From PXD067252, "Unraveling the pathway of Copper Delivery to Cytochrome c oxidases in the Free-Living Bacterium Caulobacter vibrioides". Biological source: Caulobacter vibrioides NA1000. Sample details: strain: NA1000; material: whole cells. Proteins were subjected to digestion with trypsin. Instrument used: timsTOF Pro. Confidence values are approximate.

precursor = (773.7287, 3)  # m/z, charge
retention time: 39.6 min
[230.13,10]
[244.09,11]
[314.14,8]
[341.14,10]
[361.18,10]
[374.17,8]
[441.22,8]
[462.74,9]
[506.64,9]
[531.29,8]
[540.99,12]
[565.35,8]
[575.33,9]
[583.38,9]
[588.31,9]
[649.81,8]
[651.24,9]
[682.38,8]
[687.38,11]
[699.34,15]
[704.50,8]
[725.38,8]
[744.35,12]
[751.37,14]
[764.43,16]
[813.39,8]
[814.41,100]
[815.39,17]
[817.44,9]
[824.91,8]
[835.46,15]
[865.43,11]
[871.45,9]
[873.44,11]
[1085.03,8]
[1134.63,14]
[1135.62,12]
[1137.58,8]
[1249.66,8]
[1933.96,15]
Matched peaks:
361.18 → y3
588.31 → y5
814.41 → y7
649.81 → y11 2+
764.43 → b8
835.46 → b9
1134.63 → b11
1249.66 → b12
699.34 → y6-H2O
462.74 → y8-H2O 2+
817.44 → b9-H2O
Top candidate: LPLSPGAQAWLDQQPEQVEGR
How sure: 90%
Chemical formula: C102H159N29O33
Calculated monoisotopic mass: 2318.1655 Da
Precursor error: -0.5 ppm
Intensity explained: 42%
Backbone bonds with an ion: 8 of 20
Source protein: Thiamine-monophosphate kinase (thiL, Q9A8J2)
Location: 266-286
Taxon: Caulobacter vibrioides
Measured neutral mass: 2318.164 Da